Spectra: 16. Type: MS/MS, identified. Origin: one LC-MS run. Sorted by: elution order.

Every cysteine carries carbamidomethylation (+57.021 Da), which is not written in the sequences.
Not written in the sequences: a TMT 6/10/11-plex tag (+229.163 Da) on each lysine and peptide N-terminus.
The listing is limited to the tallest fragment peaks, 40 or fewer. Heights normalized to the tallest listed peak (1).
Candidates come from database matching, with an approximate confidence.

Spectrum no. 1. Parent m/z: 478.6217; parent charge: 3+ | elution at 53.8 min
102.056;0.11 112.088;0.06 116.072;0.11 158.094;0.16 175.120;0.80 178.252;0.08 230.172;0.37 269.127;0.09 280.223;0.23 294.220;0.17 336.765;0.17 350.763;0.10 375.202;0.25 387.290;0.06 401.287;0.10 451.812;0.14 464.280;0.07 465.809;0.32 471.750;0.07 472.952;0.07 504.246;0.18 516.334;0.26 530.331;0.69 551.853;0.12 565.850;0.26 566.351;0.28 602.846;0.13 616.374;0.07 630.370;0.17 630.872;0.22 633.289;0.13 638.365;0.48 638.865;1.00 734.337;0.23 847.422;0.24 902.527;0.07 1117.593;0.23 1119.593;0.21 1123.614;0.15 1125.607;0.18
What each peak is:
175.120	y1
530.331	b5^2
230.172	whole tag
465.809	b4^2
566.351	b6^2 M+1
565.850	b6^2
375.202	y3
847.422	y7
734.337	y6
630.872	b7^2 M+1
504.246	y4
630.370	b7^2
294.220	b1^2
158.094	y1-NH3
633.289	y5
102.056	immonium E
401.287	b3^2
350.763	b2^2
112.088	immonium R-NH3
What it could be:
* KITEEAER, probability 0.99
PTMs: only the fixed ones | Molecular formula: C56[13C]8H110N14[15N]2O20 | Monoisotopic mass: 1432.8291 Da | Error: +9.8 ppm

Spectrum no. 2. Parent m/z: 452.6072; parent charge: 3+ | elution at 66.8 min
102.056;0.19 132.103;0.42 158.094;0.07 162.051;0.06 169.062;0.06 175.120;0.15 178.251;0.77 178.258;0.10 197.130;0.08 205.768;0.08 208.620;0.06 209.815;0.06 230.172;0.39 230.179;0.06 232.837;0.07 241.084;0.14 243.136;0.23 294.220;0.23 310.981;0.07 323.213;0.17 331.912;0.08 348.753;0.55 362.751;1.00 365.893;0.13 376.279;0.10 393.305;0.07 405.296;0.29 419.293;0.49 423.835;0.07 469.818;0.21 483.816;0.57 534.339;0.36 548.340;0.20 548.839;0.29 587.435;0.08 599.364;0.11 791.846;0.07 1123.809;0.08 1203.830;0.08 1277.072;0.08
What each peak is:
362.751	b2^2
483.816	b4^2
419.293	b3^2
132.103	y1
230.172	whole tag
243.136	y2-H2O
294.220	b1^2
548.340	b5^2
102.056	immonium E
587.435	b1
What it could be:
* KHLEEEL, probability 0.98
PTMs: only the fixed ones | Molecular formula: C55[13C]8H104N12[15N]2O18 | Monoisotopic mass: 1354.7862 Da | Error: +10.0 ppm

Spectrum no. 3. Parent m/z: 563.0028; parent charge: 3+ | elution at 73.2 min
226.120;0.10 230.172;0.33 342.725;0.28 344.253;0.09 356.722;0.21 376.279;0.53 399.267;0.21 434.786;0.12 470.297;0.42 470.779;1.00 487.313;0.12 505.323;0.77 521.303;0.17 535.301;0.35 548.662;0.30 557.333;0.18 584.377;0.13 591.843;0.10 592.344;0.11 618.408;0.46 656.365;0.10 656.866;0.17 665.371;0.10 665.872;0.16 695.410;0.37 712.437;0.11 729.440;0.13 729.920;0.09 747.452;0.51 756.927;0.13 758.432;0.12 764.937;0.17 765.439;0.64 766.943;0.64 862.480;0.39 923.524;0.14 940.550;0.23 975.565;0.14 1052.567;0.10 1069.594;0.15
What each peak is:
470.779	b6^2
505.323	y2
376.279	y1
747.452	y4
618.408	y3
470.297	b2-NH3
862.480	y5
695.410	b4-NH3
535.301	b7^2
230.172	whole tag
940.550	b6
356.722	b4^2
557.333	prec-NH3^3
1069.594	b7
975.565	y6
923.524	b6-NH3
584.377	b3
729.440	y4-H2O
487.313	y2-H2O
592.344	b8^2 M+1
712.437	b4
226.120	int(PQ)
1052.567	b7-NH3
591.843	b8^2
656.365	b9^2
What it could be:
* RTPQLDELEK, probability 0.99
PTMs: only the fixed ones | Molecular formula: C68[13C]8H129N17[15N]2O23 | Monoisotopic mass: 1685.9718 Da | Error: +8.8 ppm

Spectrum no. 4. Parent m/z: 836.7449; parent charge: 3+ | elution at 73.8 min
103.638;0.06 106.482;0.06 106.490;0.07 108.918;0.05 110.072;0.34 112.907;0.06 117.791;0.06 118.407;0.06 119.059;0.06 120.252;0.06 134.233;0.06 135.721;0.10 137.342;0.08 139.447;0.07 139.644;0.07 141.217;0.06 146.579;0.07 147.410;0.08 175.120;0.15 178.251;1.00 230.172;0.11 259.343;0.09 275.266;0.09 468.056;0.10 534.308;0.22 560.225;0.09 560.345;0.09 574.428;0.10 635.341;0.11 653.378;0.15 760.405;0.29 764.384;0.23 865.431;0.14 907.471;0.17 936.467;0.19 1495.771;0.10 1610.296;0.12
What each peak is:
110.072	immonium H
760.405	y6
764.384	b4
534.308	y4
936.467	b6
907.471	y7
175.120	y1
865.431	b5
230.172	whole tag
635.341	b3
What it could be:
* NYQETAPSGETGHFPEPVYR, probability 0.90
PTMs: only the fixed ones | Molecular formula: C109[13C]4H163N28[15N]O36 | Monoisotopic mass: 2507.1920 Da | Error: +8.3 ppm

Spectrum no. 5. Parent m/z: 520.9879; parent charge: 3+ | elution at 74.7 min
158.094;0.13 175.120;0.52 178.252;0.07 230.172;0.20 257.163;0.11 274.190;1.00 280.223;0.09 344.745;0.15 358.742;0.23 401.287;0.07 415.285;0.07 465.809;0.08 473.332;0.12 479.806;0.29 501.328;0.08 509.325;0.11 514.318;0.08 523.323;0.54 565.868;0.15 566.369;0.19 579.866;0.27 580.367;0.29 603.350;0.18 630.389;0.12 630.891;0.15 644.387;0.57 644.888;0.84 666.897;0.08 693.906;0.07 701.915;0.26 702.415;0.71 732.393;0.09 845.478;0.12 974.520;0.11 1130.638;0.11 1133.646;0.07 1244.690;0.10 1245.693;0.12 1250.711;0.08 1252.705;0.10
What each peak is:
274.190	y2
644.888	b7^2 M+1
644.387	b7^2
523.323	b5^2
175.120	y1
580.367	b6^2 M+1
479.806	b4^2
579.866	b6^2
358.742	b2^2
230.172	whole tag
603.350	y5
158.094	y1-NH3
845.478	y7
257.163	y2-NH3
974.520	y8
732.393	y6
514.318	b5-H2O^2
415.285	b3^2
What it could be:
* KELESLEVR, probability 0.99
PTMs: only the fixed ones | Molecular formula: C63[13C]8H123N15[15N]2O21 | Monoisotopic mass: 1559.9289 Da | Error: +8.3 ppm

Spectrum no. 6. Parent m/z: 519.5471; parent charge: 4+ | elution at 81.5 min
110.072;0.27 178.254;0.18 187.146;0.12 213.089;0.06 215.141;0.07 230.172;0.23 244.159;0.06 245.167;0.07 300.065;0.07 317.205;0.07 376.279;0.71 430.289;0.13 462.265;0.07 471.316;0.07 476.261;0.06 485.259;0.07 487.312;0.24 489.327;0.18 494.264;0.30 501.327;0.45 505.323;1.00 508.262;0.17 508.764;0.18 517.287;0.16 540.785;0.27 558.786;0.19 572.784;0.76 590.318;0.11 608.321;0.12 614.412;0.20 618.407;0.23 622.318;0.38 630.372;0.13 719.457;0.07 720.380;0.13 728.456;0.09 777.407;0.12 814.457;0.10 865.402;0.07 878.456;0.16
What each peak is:
505.323	y2
572.784	b8^2
376.279	y1
622.318	b9^2
110.072	immonium H
487.312	y2-H2O
230.172	whole tag
618.407	y3
508.764	b7^2 M+1
508.262	b7^2
517.287	b3
878.456	b6
720.380	b11-H2O^2
630.372	b4
187.146	int(IT-CO)
777.407	b5
814.457	b6-CH4SO
215.141	int(IT)
719.457	y4
244.159	y2-H2O^2
What it could be:
* ASEIM[+15.9949]THEVITLEK, probability 0.98
PTMs: oxidation on M5 | Molecular formula: C85[13C]8H157N19[15N]2O29S | Monoisotopic mass: 2074.1386 Da | Error: +10.0 ppm

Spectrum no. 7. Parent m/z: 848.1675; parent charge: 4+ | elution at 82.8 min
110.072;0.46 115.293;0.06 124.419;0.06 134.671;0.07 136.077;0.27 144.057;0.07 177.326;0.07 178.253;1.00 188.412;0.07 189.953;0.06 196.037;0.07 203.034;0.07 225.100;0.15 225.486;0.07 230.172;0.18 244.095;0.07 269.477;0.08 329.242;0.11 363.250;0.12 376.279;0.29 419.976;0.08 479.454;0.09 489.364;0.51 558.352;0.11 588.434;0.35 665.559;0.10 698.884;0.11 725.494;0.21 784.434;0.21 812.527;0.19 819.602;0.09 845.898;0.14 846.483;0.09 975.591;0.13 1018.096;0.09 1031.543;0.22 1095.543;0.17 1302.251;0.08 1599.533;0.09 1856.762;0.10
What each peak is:
489.364	y2
110.072	immonium H
588.434	y3
376.279	y1
136.077	immonium Y
1031.543	b9-CH4SO
725.494	y4
812.527	y5
230.172	whole tag
1095.543	b9
225.100	int(SH)
975.591	y6
363.250	y4^2
329.242	b1
558.352	b4
244.095	int(NE)
What it could be:
* VAGTGM[+15.9949]FADHVNEDM[+15.9949]SAEGYAYSHVIK, probability 0.90
PTMs: oxidation on M6 and oxidation on M15 | Molecular formula: C142[13C]8H227N35[15N]2O48S2 | Monoisotopic mass: 3388.6110 Da | Error: +8.8 ppm

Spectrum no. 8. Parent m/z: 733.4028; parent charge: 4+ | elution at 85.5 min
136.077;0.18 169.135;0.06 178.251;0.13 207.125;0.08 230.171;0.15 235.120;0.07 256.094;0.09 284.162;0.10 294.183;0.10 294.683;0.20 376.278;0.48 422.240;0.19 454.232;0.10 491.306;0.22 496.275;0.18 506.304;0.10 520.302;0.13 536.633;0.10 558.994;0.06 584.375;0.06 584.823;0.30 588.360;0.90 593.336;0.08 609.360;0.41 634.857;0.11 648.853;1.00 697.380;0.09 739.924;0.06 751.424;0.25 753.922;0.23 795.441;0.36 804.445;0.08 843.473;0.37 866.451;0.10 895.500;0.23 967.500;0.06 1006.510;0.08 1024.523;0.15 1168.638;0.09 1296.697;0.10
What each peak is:
648.853	b9^2
588.360	y3
376.278	y1
609.360	b3
843.473	b5
795.441	b12-H2O^2
584.823	b8^2
751.424	y4
895.500	b14-H2O^2
753.922	b11^2
491.306	y2
294.683	y3^2
422.240	b5^2
496.275	b2
136.077	immonium Y
1024.523	y7
230.171	whole tag
520.302	b7^2
1296.697	b9
536.633	b12^3
866.451	y5
454.232	int(PVEQ)
697.380	b10^2
1168.638	b8
1006.510	y7-H2O
207.125	int(PH-CO)
804.445	b12^2
235.120	int(PH)
967.500	y6
What it could be:
* EHIPHPVEQPLTLSVGTDYPDK, probability 0.99
PTMs: only the fixed ones | Molecular formula: C127[13C]8H210N30[15N]2O40 | Monoisotopic mass: 2929.5591 Da | Error: +7.8 ppm

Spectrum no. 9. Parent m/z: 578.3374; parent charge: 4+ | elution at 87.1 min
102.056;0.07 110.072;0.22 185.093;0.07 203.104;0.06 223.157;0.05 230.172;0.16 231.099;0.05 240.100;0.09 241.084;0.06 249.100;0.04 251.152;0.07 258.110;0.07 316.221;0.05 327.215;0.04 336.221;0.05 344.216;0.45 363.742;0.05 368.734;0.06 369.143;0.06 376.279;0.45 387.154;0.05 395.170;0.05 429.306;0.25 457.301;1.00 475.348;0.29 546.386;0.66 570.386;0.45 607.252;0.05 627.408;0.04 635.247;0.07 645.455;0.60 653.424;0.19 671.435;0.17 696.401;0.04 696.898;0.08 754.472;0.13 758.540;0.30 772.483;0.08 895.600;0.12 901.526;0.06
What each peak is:
457.301	b2
546.386	y3
645.455	y4
376.279	y1
344.216	b1
570.386	b3
758.540	y5
475.348	y2
429.306	a2
110.072	immonium H
653.424	b4-H2O
671.435	b4
230.172	whole tag
754.472	b5-H2O
895.600	y6
240.100	int(EQ-H2O)
772.483	b5
696.898	y10-NH3^2
185.093	int(TT-H2O)
251.152	int(HL)
258.110	int(EQ)
102.056	immonium E
203.104	int(TT)
901.526	b6
369.143	int(EQE-H2O)
387.154	int(EQE)
223.157	int(HL-CO)
395.170	int(EQH)
231.099	int(TE)
316.221	a1
696.401	y10-H2O^2
What it could be:
* NILTTEQEEQHLVAVK, probability 0.99
PTMs: only the fixed ones | Molecular formula: C96[13C]8H174N24[15N]2O32 | Monoisotopic mass: 2309.2997 Da | Error: +9.0 ppm

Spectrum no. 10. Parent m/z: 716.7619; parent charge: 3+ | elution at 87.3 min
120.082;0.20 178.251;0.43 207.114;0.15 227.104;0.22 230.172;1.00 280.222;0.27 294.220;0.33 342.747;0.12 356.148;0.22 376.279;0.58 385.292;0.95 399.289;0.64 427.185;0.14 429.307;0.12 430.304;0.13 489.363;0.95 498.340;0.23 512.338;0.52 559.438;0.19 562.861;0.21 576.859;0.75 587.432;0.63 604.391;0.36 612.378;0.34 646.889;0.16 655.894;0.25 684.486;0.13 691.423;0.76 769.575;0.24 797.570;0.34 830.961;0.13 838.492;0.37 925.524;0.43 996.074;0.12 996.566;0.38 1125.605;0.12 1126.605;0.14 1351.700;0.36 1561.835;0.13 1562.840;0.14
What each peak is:
230.172	whole tag
489.363	y2
691.423	y4
576.859	b6^2
399.289	b3^2
587.432	b1
376.279	y1
512.338	b5^2
925.524	y6
996.566	y7
838.492	y5
604.391	y3
1351.700	y10
797.570	b3
612.378	b7^2
294.220	b1^2
655.894	b8^2
769.575	a3
227.104	int(PE)
356.148	int(PEE)
120.082	immonium F
559.438	a1
646.889	b8-H2O^2
1562.840	y12 M+1
1126.605	y8 M+1
427.185	int(PEEA)
1561.835	y12
684.486	b2
342.747	b2^2
1125.605	y8
What it could be:
* KPIPEEASFSDLK, probability 0.99
PTMs: only the fixed ones | Molecular formula: C90[13C]12H165N18[15N]3O28 | Monoisotopic mass: 2147.2447 Da | Error: +8.9 ppm

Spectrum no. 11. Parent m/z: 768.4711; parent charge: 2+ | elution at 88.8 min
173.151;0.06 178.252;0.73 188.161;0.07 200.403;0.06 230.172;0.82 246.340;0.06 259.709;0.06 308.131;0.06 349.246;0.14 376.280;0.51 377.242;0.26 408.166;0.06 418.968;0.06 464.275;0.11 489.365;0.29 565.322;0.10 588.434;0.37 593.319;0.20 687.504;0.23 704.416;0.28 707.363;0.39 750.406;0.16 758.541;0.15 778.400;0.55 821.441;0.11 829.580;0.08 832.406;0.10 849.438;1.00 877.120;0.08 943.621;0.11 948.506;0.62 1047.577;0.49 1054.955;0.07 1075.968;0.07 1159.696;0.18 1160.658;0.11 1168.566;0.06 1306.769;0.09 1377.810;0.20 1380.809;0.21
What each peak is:
849.438	b6
230.172	whole tag
948.506	b7
778.400	b5
376.280	y1
1047.577	b8
707.363	b4
588.434	y3
489.365	y2
377.242	b1
687.504	y4
593.319	b3
1159.696	y9
750.406	a5
758.541	y5
349.246	a1
943.621	y7
821.441	a6
1160.658	b9
464.275	b2
565.322	a3
832.406	b6-NH3
829.580	y6
What it could be:
* FSENAAVVIK, probability 0.99
PTMs: only the fixed ones | Molecular formula: C65[13C]8H120N14[15N]2O19 | Monoisotopic mass: 1534.9125 Da | Error: +9.9 ppm

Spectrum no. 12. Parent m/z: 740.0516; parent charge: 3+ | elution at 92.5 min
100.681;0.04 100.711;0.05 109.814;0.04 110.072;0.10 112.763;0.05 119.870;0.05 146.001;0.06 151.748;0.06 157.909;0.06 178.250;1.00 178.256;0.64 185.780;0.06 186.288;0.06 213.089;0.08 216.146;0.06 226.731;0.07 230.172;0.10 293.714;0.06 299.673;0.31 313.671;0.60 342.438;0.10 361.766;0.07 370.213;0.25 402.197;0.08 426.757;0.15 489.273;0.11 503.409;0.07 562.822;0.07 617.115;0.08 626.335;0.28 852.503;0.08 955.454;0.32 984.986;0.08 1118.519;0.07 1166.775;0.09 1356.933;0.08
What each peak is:
313.671	b3^2
955.454	y8-CH4SO
626.335	b3
370.213	b4^2
426.757	b5^2
489.273	b2
110.072	immonium H
230.172	whole tag
852.503	b5
1118.519	y9-CH4SO
What it could be:
* CVHLLLAYPDVEQEM[+15.9949]R, probability 0.90
PTMs: oxidation on M15 | Molecular formula: C94[13C]4H157N24[15N]O29S2 | Monoisotopic mass: 2217.1125 Da | Error: +9.2 ppm

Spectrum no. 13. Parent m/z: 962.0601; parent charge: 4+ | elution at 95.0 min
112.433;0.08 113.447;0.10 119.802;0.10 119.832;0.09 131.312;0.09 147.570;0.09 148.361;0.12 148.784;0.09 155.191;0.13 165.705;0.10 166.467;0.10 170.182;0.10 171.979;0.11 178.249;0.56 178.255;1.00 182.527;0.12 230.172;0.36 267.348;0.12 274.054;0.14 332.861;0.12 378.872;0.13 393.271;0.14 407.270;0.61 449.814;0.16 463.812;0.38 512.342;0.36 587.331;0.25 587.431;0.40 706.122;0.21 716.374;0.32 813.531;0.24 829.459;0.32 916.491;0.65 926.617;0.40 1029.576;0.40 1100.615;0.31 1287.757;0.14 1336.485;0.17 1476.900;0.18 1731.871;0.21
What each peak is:
916.491	y8
407.270	b3^2
587.431	b1
926.617	b4
1029.576	y9
463.812	b4^2
230.172	whole tag
512.342	b5^2
716.374	y6
829.459	y7
1100.615	y10
587.331	y5
813.531	b3
1476.900	b9
What it could be:
* KPELPPLQDKPAISQGGETAALSIEQVQGR, probability 0.90
PTMs: only the fixed ones | Molecular formula: C161[13C]12H289N42[15N]3O52 | Monoisotopic mass: 3844.1667 Da | Error: +11.6 ppm

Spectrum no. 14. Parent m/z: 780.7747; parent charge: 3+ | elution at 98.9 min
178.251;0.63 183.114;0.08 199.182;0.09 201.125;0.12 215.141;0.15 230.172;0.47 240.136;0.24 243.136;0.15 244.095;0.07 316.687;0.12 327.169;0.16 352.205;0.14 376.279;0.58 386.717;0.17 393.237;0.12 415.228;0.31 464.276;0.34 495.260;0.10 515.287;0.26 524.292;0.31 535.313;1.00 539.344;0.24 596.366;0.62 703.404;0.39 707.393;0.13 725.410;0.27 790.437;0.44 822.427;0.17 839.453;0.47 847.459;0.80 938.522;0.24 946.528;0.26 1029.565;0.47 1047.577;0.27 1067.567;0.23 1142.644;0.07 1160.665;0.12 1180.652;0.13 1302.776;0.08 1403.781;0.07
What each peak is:
535.313	b3
847.459	b7
596.366	y3
376.279	y1
1029.565	b9-H2O
839.453	y5
230.172	whole tag
790.437	b6
703.404	b5
464.276	b2
725.410	y4
1047.577	b9
946.528	b8
539.344	y2
938.522	y6
240.136	int(AAP)
1067.567	y7
822.427	y5-NH3
327.169	int(APAS)
243.136	int(IE)
215.141	int(TL)
1180.652	y8
707.393	y4-H2O
1160.665	b10
201.125	int(VT)
393.237	b1
183.114	int(VT-H2O)
244.095	int(NE)
1142.644	b10-H2O
What it could be:
* YAAPASGVTLIEVNEGYK, probability 0.99
PTMs: only the fixed ones | Molecular formula: C101[13C]8H172N22[15N]2O32 | Monoisotopic mass: 2339.2779 Da | Error: +10.4 ppm

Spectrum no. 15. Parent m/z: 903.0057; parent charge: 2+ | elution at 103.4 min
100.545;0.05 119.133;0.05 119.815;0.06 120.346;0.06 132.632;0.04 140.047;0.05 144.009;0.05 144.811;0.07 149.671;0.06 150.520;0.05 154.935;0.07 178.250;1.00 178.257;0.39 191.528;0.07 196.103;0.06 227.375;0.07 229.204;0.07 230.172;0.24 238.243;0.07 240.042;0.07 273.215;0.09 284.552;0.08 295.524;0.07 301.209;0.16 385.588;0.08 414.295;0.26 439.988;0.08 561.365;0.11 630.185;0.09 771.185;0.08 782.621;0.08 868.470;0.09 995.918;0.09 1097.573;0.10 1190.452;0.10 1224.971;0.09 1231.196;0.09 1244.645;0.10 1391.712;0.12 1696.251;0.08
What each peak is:
414.295	b2
230.172	whole tag
301.209	b1
1391.712	y10
561.365	b3
1244.645	y9
1097.573	y8
273.215	a1
868.470	y5
What it could be:
* ALFFGTAAEYEK, probability 0.90
PTMs: only the fixed ones | Molecular formula: C80[13C]8H131N15[15N]2O23 | Monoisotopic mass: 1803.9813 Da | Error: +8.6 ppm

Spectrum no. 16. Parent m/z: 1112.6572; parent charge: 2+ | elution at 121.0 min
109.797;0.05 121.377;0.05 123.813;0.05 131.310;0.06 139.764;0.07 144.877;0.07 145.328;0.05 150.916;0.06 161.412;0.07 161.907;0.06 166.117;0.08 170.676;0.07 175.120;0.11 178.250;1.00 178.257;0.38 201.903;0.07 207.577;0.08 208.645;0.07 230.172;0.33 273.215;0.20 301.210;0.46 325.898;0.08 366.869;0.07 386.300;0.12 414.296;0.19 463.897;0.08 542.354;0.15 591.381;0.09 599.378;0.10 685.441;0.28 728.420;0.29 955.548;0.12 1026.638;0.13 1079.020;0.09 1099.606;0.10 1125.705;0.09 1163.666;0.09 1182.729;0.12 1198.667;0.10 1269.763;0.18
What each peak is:
301.210	b1
230.172	whole tag
728.420	b5
685.441	y7
273.215	a1
414.296	b2
1269.763	y13
542.354	b3
1026.638	y10
386.300	a2
1182.729	y12
955.548	b7
175.120	y1
1099.606	b9
599.378	b4
1198.667	b10
1125.705	y11
What it could be:
* AIQGELNSGVVIEGLLGVAR, probability 0.99
PTMs: only the fixed ones | Molecular formula: C95[13C]4H171N26[15N]O30 | Monoisotopic mass: 2223.2790 Da | Error: +9.4 ppm

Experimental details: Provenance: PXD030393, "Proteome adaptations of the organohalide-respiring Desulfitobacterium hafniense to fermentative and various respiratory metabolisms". Species of origin: Desulfitobacterium hafniense DCB-2. Experimental condition: strain: DCB-2; material: cells; extract: OFF-Gel peptide fraction; fraction: 03. The protease here was trypsin. Setup: Orbitrap Fusion Lumos, HCD.